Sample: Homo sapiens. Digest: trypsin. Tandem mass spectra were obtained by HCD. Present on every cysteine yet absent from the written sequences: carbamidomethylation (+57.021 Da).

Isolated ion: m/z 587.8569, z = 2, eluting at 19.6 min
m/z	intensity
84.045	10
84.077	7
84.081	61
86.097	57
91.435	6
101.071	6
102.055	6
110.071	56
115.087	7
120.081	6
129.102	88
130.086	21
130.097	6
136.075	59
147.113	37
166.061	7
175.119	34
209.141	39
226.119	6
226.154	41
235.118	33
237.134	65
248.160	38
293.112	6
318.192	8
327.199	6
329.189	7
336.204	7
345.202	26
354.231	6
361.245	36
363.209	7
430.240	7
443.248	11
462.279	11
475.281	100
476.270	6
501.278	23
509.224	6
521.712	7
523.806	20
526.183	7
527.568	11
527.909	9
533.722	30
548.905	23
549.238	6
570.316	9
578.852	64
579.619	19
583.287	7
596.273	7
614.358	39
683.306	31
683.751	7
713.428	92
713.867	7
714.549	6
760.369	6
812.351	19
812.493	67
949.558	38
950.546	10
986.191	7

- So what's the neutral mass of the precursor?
  1173.699 Da. Working: subtract the proton mass 1.00728 from the m/z, then multiply by 2.

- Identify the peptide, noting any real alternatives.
  KPHVVIATPGR
Estimated probability: 99%

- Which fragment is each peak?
  * 84.081 = K-NH3 immonium
* 86.097 = L/I immonium
* 110.071 = H immonium
* 175.119 = y(1)+
* 209.141 = internal-HV-CO
* 226.154 = b(2)+
* 235.118 = internal-PH
* 237.134 = internal-HV
* 329.189 = y(3)+
* 336.204 = internal-HVV
* 345.202 = b(3)-H2O+
* 363.209 = b(3)+
* 430.240 = y(4)+
* 462.279 = b(4)+
* 475.281 = y(9)++
* 501.278 = y(5)+
* 523.806 = y(10)++
* 578.852 = parent-H2O++
* 614.358 = y(6)+
* 713.428 = y(7)+
* 812.493 = y(8)+
* 949.558 = y(9)+

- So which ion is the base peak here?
  m/z 475.281 represents y(9)++, namely the last 9 residues (HVVIATPGR), charge 2+.